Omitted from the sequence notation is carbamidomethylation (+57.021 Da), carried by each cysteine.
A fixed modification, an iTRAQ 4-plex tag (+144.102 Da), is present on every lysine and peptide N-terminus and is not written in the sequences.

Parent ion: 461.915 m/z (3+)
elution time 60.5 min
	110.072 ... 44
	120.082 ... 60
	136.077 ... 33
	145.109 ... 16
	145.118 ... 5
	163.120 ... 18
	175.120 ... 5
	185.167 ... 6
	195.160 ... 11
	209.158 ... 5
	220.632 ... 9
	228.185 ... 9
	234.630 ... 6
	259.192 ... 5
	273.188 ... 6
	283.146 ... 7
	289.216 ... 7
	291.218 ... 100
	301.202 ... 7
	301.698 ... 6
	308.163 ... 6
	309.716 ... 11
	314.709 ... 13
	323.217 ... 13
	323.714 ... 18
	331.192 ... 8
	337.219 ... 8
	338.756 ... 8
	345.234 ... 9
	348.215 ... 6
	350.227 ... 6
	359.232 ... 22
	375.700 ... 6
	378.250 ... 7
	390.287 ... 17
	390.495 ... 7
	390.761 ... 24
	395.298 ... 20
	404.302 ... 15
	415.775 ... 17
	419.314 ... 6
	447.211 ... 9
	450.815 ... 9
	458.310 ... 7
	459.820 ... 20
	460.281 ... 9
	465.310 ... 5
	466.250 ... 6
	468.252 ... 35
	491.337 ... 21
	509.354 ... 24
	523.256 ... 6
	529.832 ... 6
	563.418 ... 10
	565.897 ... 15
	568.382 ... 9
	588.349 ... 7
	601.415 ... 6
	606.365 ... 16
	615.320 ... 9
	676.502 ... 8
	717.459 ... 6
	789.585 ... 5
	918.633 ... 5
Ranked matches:
1) WHFYDTVK	99%
Share of listed intensity explained: 43%
Bonds covered: 7 of 7
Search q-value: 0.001
Measured neutral mass: 1382.723 Da
Residues the ladder does not order: none
Marked peaks:
	110.072 ... 44 (immonium H)
	120.082 ... 60 (immonium F)
	136.077 ... 33 (immonium Y)
	145.109 ... 16 (?)
	145.118 ... 5 (?)
	163.120 ... 18 (?)
	175.120 ... 5 (?)
	185.167 ... 6 (?)
	195.160 ... 11 (?)
	209.158 ... 5 (?)
	220.632 ... 9 (?)
	228.185 ... 9 (?)
	234.630 ... 6 (b2++)
	259.192 ... 5 (?)
	273.188 ... 6 (?)
	283.146 ... 7 (?)
	289.216 ... 7 (?)
	291.218 ... 100 (y1)
	301.202 ... 7 (?)
	301.698 ... 6 (?)
	308.163 ... 6 (b3++)
	309.716 ... 11 (?)
	314.709 ... 13 (?)
	323.217 ... 13 (?)
	323.714 ... 18 (?)
	331.192 ... 8 (b1)
	337.219 ... 8 (?)
	338.756 ... 8 (?)
	345.234 ... 9 (?)
	348.215 ... 6 (?)
	350.227 ... 6 (?)
	359.232 ... 22 (?)
	375.700 ... 6 (?)
	378.250 ... 7 (?)
	390.287 ... 17 (y2)
	390.495 ... 7 (?)
	390.761 ... 24 (?)
	395.298 ... 20 (?)
	404.302 ... 15 (?)
	415.775 ... 17 (?)
	419.314 ... 6 (?)
	447.211 ... 9 (b5++)
	450.815 ... 9 (?)
	458.310 ... 7 (?)
	459.820 ... 20 (?)
	460.281 ... 9 (?)
	465.310 ... 5 (?)
	466.250 ... 6 (?)
	468.252 ... 35 (b2)
	491.337 ... 21 (y3)
	509.354 ... 24 (?)
	523.256 ... 6 (?)
	529.832 ... 6 (?)
	563.418 ... 10 (?)
	565.897 ... 15 (?)
	568.382 ... 9 (?)
	588.349 ... 7 (y4-H2O)
	601.415 ... 6 (?)
	606.365 ... 16 (y4)
	615.320 ... 9 (b3)
	676.502 ... 8 (?)
	717.459 ... 6 (?)
	789.585 ... 5 (?)
	918.633 ... 5 (?)

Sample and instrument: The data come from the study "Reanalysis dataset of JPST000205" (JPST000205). organism=Homo sapiens. Recorded for this sample: strain: HCT116; material: cells; health: colorectal cancer; itraq mix: metastatic clone (116, 117) vs non-metastatic parent clone (114, 115). Peptides were generated by digestion with trypsin. MS/MS acquired on LTQ Orbitrap Velos.